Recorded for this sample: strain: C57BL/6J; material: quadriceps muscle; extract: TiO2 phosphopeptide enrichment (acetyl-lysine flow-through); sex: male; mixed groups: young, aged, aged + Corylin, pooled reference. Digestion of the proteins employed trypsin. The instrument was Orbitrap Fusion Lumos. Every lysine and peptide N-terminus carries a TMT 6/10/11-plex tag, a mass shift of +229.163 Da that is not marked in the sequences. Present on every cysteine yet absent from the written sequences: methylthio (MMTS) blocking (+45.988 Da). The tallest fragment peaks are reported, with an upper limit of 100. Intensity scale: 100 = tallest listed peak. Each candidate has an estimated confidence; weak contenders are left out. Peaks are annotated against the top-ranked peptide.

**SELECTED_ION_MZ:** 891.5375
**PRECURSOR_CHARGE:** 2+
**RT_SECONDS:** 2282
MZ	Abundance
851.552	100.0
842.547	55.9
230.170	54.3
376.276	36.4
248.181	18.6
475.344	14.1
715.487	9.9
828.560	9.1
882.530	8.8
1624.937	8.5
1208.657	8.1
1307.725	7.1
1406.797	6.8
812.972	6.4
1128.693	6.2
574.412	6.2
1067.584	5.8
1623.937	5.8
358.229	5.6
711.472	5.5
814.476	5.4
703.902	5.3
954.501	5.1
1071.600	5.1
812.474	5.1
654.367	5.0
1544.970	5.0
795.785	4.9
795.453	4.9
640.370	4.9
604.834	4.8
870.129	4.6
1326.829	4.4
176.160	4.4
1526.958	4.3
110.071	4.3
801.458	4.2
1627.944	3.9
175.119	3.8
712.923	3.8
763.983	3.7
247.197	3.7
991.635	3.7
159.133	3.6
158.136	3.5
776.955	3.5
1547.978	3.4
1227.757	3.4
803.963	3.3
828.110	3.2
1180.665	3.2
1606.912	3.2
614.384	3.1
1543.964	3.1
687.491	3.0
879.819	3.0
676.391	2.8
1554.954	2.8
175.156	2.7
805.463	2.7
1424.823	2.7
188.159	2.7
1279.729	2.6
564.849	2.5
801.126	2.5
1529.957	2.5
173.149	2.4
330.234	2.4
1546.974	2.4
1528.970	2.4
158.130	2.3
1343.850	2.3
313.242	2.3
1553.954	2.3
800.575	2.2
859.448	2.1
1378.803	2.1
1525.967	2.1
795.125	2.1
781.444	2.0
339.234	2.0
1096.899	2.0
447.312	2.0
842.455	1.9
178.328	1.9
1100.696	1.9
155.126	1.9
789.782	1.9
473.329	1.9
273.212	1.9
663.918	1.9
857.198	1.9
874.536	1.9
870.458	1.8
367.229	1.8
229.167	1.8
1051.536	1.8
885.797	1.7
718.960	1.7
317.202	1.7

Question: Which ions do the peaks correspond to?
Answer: y(1)+ +K (376.28), y(2)+ +V (475.34), y(3)+ +V (574.41), y(4)+ +H (711.47), y(5)+ +Y(ph) (954.50), y(6)+ +L (1067.58), y(7)++ +K (712.92), b(1)+ +Q (358.23), b(2)+ +K (715.49), b(4)+ +LY(ph) (1071.60), b(5)+ +H (1208.66), b(5)++ (604.83), b(6)+ +V (1307.73), b(6)++ (654.37), b(7)+ +V (1406.80), b(7)++ (703.90), a(1)+ (330.23), a(2)+ (687.49), a(3)+ (800.58), a(5)+ (1180.67), a(6)+ (1279.73), a(7)+ (1378.80), precursor-H3PO4++ (842.55), precursor-H2O++ (882.53), imm. H (110.07), cleaved tag (230.17)

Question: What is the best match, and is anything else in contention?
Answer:
1) QKLY(ph)HVVK: near certain